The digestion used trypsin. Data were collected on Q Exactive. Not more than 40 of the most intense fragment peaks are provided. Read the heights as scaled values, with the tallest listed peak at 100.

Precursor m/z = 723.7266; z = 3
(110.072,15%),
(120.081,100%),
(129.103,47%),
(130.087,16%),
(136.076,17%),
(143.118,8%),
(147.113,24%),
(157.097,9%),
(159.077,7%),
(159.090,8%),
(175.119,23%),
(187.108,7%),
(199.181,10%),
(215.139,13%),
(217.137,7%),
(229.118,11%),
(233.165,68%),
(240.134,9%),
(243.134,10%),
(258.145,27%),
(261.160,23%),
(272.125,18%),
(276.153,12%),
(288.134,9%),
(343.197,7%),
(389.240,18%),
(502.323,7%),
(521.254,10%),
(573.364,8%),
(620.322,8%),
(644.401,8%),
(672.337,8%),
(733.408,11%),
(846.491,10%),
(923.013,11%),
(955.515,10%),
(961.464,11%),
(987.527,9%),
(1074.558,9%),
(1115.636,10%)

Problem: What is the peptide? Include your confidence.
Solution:
  IFSAVM(ox)NFKKDEVAALLEK (very high)

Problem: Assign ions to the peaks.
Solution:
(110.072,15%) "?",
(120.081,100%) "imm F",
(129.103,47%) "y1-H2O",
(130.087,16%) "y1-NH3",
(136.076,17%) "?",
(143.118,8%) "?",
(147.113,24%) "y1",
(157.097,9%) "?",
(159.077,7%) "int SA",
(159.090,8%) "?",
(175.119,23%) "?",
(187.108,7%) "?",
(199.181,10%) "?",
(215.139,13%) "int LE-CO",
(217.137,7%) "?",
(229.118,11%) "int EV",
(233.165,68%) "a2",
(240.134,9%) "?",
(243.134,10%) "int LE",
(258.145,27%) "y2-H2O",
(261.160,23%) "b2",
(272.125,18%) "?",
(276.153,12%) "y2",
(288.134,9%) "?",
(343.197,7%) "?",
(389.240,18%) "y3",
(502.323,7%) "y4",
(521.254,10%) "?",
(573.364,8%) "y5",
(620.322,8%) "?",
(644.401,8%) "y6",
(672.337,8%) "?",
(733.408,11%) "?",
(846.491,10%) "?",
(923.013,11%) "?",
(955.515,10%) "?",
(961.464,11%) "?",
(987.527,9%) "y9",
(1074.558,9%) "?",
(1115.636,10%) "y10"

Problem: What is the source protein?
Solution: Elongation factor 2 (cot-3, Q96X45), residues 285 to 303.

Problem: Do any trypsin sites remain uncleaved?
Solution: 2 found, after K9 and K10.